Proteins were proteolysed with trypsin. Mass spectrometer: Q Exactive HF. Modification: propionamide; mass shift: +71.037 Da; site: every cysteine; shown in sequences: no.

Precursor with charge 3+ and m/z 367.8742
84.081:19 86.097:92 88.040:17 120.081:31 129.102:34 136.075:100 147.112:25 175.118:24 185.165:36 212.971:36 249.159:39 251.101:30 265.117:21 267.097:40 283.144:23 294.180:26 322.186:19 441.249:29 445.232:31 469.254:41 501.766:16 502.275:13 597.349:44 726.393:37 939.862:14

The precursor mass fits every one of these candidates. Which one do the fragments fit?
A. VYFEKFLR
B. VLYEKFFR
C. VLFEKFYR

The peptide is VLYEKFFR (B).

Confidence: 99%
Peak identities: [(84.081, "K-NH3 immonium"), (86.097, "L/I immonium"), (120.081, "F immonium"), (136.075, "Y immonium"), (175.118, "y1"), (185.165, "a2"), (322.186, "y2"), (445.232, "y6^2+"), (469.254, "y3"), (597.349, "y4"), (726.393, "y5")]